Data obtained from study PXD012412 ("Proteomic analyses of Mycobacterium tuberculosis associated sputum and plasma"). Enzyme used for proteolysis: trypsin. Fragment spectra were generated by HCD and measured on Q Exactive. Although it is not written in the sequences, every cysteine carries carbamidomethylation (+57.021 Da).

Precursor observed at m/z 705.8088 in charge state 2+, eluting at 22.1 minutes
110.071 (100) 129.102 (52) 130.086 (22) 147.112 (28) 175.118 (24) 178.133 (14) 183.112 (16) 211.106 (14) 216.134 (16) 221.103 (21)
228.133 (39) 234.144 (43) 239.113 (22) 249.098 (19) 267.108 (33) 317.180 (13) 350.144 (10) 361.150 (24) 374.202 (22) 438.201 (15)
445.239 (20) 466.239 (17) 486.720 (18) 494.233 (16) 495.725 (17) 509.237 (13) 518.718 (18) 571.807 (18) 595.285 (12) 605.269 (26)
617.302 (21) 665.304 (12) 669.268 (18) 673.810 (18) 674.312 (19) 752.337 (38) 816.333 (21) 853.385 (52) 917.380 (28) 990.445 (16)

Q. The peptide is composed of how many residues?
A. The peptide is 12 residues long.

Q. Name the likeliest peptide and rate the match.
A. LNEHTFCAGM[Oxidation]SK
Confidence in the match: very high, 99%

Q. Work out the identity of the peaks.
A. [(147.112, "y1"), (234.144, "y2"), (438.201, "y4"), (509.237, "y5"), (669.268, "y6"), (816.333, "y7"), (917.380, "y8"), (228.133, "b2"), (494.233, "b4"), (595.285, "b5"), (129.102, "y1-H2O"), (130.086, "y1-NH3"), (216.134, "y2-H2O"), (317.180, "y3-CH4SO"), (374.202, "y4-CH4SO"), (445.239, "y5-CH4SO"), (605.269, "y6-CH4SO"), (752.337, "y7-CH4SO"), (853.385, "y8-CH4SO"), (990.445, "y9-CH4SO"), (518.718, "y9-H2O++"), (211.106, "b2-NH3"), (466.239, "a4"), (673.810, "precursor-CH4SO++"), (221.103, "int. HT-H2O"), (239.113, "int. HT"), (249.098, "int. EH-H2O"), (267.108, "int. EH"), (110.071, "Imm-H"), (674.312, "precursor-CH4SO++ M+1")]